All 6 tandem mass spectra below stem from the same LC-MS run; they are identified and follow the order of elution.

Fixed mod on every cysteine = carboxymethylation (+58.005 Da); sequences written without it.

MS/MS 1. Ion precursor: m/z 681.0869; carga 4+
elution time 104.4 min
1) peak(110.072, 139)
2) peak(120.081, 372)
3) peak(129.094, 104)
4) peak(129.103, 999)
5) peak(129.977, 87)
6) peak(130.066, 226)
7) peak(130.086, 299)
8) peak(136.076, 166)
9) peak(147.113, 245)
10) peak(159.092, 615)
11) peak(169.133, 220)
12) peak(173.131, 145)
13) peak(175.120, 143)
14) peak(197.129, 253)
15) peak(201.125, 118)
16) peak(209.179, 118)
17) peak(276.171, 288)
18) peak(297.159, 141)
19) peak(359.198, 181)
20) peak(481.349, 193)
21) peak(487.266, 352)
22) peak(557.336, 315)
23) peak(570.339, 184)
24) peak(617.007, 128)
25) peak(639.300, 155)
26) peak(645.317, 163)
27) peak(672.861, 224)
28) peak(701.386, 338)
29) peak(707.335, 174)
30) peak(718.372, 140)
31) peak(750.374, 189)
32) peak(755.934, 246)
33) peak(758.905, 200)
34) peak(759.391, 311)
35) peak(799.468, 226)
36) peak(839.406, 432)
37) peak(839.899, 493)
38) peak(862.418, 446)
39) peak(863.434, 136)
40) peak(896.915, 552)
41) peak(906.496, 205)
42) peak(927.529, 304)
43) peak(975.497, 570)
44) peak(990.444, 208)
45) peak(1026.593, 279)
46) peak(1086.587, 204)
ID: FKPVIGTWDCDTCLVQNKPEAIK
Confidence: fairly high, 90%
Formula: C121H189N29O38S2 | Precursor mass error: -0.2 ppm | Cleavages seen: 10 of 22 | Organism: Homo sapiens
Peak annotations: 120.081 (immonium F); 129.103 (y1-18); 130.086 (y1-17); 147.113 (y1); 159.092 (immonium W); 276.171 (b2); 557.336 (y5); 570.339 (y10^2+); 701.386 (y12^2+); 750.374 (y13-17^2+); 799.468 (y7); 839.406 (y14^2+); 896.915 (y15^2+); 927.529 (y8); 1026.593 (y9)

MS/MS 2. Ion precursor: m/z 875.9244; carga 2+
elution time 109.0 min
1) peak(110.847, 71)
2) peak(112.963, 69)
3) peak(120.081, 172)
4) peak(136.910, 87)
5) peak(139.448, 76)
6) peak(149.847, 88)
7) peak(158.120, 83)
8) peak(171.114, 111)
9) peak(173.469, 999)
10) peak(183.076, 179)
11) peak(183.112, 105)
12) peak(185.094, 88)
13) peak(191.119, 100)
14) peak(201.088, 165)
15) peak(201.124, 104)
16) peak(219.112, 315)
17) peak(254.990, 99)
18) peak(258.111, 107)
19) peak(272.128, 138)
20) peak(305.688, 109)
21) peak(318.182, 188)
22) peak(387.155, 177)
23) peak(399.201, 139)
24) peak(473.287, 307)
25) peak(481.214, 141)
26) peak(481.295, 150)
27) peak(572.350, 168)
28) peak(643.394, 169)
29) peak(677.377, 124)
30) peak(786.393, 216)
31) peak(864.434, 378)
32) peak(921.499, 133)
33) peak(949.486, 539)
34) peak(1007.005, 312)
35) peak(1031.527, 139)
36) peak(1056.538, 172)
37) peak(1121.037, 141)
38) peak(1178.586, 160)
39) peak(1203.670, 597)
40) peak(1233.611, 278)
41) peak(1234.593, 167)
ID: FAVAESDCNLAVALNR
Confidence: fairly high, 90%
Formula: C74H119N21O26S | Precursor mass error: -0.8 ppm | Cleavages seen: 7 of 15 | Organism: Homo sapiens
Peak annotations: 120.081 (immonium F); 191.119 (a2); 219.112 (b2); 318.182 (b3); 473.287 (y4); 572.350 (y5); 643.394 (y6); 1031.527 (y9); 1233.611 (y11)

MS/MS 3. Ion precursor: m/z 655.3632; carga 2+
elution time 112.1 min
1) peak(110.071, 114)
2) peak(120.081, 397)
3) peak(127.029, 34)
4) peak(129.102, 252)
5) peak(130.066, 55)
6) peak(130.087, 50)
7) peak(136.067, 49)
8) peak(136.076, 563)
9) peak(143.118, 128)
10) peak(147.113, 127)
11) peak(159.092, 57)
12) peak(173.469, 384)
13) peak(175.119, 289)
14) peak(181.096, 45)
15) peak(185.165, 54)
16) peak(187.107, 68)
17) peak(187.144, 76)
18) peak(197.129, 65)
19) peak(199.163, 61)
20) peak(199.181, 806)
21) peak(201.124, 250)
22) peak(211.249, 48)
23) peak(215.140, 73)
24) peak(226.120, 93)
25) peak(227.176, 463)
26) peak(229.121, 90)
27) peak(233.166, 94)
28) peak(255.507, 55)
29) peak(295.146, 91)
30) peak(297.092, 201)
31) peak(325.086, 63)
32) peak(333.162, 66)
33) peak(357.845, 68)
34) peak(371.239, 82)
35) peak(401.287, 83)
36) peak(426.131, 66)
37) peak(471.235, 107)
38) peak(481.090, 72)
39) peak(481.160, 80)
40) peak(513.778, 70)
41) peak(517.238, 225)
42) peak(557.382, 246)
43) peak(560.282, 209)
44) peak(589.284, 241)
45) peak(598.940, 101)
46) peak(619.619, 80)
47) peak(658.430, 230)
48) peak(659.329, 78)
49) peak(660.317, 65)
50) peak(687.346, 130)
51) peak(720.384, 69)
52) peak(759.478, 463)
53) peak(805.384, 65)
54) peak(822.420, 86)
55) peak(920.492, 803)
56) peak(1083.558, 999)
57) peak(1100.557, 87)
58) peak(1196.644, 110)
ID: LLYCTTGVLLR
Confidence: high, 99%
Formula: C59H100N14O17S | Precursor mass error: +0.5 ppm | Cleavages seen: 8 of 10
Peak annotations: 136.076 (immonium Y); 175.119 (y1); 199.181 (a2); 227.176 (b2); 297.092 (internal YC-28); 325.086 (internal YC); 371.239 (y7-18^2+); 401.287 (y3); 557.382 (y5); 658.430 (y6); 759.478 (y7); 920.492 (y8); 1083.558 (y9); 1196.644 (y10)

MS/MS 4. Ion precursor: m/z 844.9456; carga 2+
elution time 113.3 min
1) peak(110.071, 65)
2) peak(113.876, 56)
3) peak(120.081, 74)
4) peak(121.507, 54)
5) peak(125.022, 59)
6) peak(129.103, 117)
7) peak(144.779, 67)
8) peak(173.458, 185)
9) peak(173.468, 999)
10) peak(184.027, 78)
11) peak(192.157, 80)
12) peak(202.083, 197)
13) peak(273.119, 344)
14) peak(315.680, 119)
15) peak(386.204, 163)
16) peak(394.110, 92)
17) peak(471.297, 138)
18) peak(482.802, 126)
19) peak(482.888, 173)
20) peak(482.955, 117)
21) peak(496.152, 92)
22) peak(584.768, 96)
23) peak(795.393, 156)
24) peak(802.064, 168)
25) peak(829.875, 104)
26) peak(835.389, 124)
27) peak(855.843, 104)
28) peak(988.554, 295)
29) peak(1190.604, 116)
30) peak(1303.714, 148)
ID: NSAILSDPSVFSPLNK
Confidence: fairly high, 90%
Formula: C75H121N19O25 | Precursor mass error: -0.9 ppm | Cleavages seen: 6 of 15 | Organism: Homo sapiens
Peak annotations: 120.081 (immonium F); 129.103 (y1-18); 202.083 (b2); 273.119 (b3); 386.204 (b4); 471.297 (y4); 988.554 (y9); 1190.604 (y11); 1303.714 (y12)

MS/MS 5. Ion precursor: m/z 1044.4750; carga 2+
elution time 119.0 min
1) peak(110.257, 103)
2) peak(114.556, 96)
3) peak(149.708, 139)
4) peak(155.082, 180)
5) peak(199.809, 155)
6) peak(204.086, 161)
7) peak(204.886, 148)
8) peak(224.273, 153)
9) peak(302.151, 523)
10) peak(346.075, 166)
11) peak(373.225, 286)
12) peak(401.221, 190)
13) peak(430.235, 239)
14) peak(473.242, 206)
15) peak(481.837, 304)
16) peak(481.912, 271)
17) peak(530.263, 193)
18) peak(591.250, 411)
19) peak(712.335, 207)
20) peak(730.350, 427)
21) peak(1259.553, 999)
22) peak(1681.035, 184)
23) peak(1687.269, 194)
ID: GPFVEAEVPDVDLECPDAK
Confidence: fairly high, 90%
Formula: C91H138N20O34S | Precursor mass error: -2.4 ppm | Cleavages seen: 8 of 18 | Organism: Homo sapiens
Peak annotations: 155.082 (b2); 302.151 (b3); 373.225 (a4); 401.221 (b4); 430.235 (y4); 473.242 (internal PFVE); 530.263 (b5); 591.250 (y5); 712.335 (b7-18); 730.350 (b7); 1259.553 (y11)

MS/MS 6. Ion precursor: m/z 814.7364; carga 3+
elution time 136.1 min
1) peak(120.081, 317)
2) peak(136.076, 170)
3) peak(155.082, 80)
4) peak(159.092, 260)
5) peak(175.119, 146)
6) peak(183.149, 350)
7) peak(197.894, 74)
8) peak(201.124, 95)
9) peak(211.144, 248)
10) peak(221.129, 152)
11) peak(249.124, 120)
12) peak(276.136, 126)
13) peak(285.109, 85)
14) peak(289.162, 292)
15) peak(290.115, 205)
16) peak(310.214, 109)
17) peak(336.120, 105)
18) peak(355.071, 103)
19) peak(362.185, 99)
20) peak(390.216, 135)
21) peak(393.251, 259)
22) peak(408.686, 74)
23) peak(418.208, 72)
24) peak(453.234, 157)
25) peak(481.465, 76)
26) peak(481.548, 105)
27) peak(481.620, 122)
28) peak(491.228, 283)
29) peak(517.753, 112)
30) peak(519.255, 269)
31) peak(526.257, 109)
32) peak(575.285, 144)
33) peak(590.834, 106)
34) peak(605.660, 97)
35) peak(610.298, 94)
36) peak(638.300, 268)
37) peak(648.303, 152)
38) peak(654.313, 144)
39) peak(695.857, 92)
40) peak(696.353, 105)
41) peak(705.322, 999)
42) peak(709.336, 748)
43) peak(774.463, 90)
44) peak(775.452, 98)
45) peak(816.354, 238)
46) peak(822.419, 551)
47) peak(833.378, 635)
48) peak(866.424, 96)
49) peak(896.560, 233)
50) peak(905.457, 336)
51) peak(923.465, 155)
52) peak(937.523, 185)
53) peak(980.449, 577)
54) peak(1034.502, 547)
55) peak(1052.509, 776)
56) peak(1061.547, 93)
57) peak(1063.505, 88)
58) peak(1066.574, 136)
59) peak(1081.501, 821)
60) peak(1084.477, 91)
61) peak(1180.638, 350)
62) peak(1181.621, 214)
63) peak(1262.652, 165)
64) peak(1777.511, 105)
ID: [-17.0265]-QLHEFAITEPLVTFQGETENR
Confidence: high, 99%
Formula: C109H164N28O36 | Precursor mass error: +0.4 ppm | Cleavages seen: 18 of 20 | Organism: Homo sapiens
Peak annotations: 120.081 (immonium F); 175.119 (y1); 183.149 (internal PL-28); 201.124 (internal VT); 211.144 (internal PL); 221.129 (internal TF-28); 249.124 (internal TF); 276.136 (internal FQ); 289.162 (y2); 310.214 (internal PLV); 362.185 (b3); 408.686 (y7-17^2+); 418.208 (y3); 453.234 (b8-18^2+); 491.228 (b4); 517.753 (b9-18^2+); 519.255 (y4); 575.285 (b10^2+); 610.298 (a5); 638.300 (b5); 648.303 (y5); 695.857 (y12^2+); 696.353 (y12^2+ isotope); 705.322 (y6); 709.336 (b6); 816.354 (y7-17); 822.419 (b7); 833.378 (y7); 905.457 (b8-18); 923.465 (b8); 980.449 (y8); 1034.502 (b9-18); 1052.509 (b9); 1081.501 (y9); 1262.652 (b11)

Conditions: The material is from Homo sapiens. Conditions of this sample: material: immortalized podocytes, streptavidin pulldown; treatment: BioID bait Cdc42; genotype: wild type. The protein sample was treated with trypsin for digestion. Spectra were acquired on Orbitrap Fusion.